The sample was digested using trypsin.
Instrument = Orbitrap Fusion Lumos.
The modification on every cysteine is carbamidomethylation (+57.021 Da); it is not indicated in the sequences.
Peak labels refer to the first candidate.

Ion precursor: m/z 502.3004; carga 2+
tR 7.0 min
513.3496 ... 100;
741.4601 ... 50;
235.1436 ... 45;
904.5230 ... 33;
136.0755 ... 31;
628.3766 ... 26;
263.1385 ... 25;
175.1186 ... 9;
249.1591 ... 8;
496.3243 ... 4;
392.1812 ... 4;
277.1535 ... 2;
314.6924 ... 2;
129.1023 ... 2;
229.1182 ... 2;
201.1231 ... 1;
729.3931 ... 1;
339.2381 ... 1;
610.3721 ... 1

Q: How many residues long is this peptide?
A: It contains 8 residues.

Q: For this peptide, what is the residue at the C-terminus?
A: R, that is, arginine.

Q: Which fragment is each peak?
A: y1 +R = 175.1186 | y4 +PLK = 513.3496 | y5 +D = 628.3766 | y5++ = 314.6924 | y6 +I = 741.4601 | y7 +Y = 904.5230 | b2 +VY = 263.1385 | y4-NH3 = 496.3243 | y5-H2O = 610.3721 | a2 = 235.1436 | internal ID-CO = 201.1231 | internal ID = 229.1182 | internal YI-CO = 249.1591 | internal YI = 277.1535 | internal PLK = 339.2381 | internal YID = 392.1812 | imm. Y = 136.0755

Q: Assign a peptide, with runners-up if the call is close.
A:
1. VYIDPLKR (prob. 99%)

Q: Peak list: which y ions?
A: y1, y4, y5, y6 and y7.